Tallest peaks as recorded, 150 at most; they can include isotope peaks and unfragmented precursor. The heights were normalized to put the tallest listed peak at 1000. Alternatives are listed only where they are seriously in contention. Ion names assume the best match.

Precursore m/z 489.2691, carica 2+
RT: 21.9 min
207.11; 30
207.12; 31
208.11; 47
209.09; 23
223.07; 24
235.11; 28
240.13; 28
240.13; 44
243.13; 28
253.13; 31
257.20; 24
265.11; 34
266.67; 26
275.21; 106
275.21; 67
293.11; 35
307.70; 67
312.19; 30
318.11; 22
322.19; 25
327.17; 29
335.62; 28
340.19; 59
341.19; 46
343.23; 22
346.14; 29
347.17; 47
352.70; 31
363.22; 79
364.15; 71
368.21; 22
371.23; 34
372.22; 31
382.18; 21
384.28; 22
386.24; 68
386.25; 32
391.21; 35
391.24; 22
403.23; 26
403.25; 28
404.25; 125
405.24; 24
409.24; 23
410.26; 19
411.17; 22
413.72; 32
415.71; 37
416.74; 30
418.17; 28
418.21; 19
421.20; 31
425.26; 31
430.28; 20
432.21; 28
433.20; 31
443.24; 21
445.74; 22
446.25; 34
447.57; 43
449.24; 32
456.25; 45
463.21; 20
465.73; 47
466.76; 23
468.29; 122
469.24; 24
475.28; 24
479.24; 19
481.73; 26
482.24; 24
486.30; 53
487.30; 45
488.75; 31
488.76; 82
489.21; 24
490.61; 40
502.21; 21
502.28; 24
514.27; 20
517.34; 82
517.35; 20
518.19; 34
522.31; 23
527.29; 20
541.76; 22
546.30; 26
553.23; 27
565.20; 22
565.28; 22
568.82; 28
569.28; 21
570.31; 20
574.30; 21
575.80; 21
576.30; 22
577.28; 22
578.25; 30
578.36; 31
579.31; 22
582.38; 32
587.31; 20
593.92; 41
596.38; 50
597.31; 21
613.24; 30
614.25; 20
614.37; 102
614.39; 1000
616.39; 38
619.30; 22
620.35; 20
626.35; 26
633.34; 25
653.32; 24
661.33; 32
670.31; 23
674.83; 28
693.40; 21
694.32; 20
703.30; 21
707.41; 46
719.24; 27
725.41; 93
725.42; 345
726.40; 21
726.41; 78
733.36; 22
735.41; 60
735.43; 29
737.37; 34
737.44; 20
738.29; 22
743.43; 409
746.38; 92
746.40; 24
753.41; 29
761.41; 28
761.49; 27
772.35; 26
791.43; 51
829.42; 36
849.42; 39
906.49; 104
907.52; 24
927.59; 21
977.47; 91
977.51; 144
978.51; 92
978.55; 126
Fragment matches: y5 (614.39) | y6 (743.43) | y6-H2O (725.42) | y3 (404.25) | y2 (275.21) | y7 (906.49) | y4 (517.34) | y6-H2O^2+ (363.22) | b3 (364.15) | y3-H2O (386.24) | y5^2+ (307.70) | int EPI (340.19) | y5-H2O (596.38) | y6^2+ (372.22) | a2 (207.11) | b3-H2O (346.14) | b2 (235.11) | y2-H2O (257.20) | y6-NH3 (726.40)
Proposed peptide: AYEPIEKK, 99%
Modifications: none
Calculated mass: 976.5229 Da
Precursor mass error: +0.7 ppm
Matched intensity: 38%
Backbone bonds with an ion: 6 of 7
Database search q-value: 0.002
Protein: OmpH family outer membrane protein (D1631_04805, A0A3M7LE65)
Organism: Chryseobacterium nematophagum
Observed mass: 976.524 Da

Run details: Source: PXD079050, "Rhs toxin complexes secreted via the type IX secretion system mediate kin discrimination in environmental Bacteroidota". In terms of species, the sample is from Chryseobacterium nematophagum. Conditions of this sample: material: culture supernatant (secreted proteins); time: overnight culture; extract: TCA precipitation. Proteins were subjected to digestion with trypsin. Instrument used: timsTOF HT.